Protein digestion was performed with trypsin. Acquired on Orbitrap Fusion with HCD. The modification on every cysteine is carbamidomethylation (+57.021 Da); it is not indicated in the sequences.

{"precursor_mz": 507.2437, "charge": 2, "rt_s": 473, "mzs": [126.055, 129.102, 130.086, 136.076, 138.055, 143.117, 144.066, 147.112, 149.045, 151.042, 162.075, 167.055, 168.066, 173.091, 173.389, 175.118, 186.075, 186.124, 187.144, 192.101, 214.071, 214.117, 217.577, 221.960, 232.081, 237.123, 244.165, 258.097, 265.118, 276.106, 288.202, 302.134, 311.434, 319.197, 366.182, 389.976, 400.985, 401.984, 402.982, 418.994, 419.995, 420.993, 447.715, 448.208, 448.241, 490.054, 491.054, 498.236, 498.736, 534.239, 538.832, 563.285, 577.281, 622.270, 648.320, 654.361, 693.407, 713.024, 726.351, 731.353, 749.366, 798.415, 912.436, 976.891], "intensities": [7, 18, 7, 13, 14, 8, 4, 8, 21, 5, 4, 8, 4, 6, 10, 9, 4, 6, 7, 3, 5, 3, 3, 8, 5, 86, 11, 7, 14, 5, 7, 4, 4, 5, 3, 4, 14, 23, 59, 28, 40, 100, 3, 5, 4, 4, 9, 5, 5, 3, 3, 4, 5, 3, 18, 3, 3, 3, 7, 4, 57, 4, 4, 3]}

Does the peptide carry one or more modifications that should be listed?
The answer is no.

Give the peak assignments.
{"y1 +K": 147.112, "y3 +TA": 319.197, "y4 +E": 448.241, "y5 +E": 577.281, "y6 +A": 648.320, "y7 +T": 749.366, "y8 +Y": 912.436, "b2 +TY": 265.118, "y1-H2O": 129.102, "y1-NH3": 130.086, "y7-H2O": 731.353, "y7-H2O^2+": 366.182, "y8-H2O^2+": 447.715, "y8-NH3^2+": 448.208, "a2": 237.123, "parent-H2O^2+": 498.236, "internal-TAE": 302.134, "imm. Y": 136.076, "parent-H2O^2+ isotope": 498.736}

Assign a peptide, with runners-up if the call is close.
- TYTAEETAK (very strong)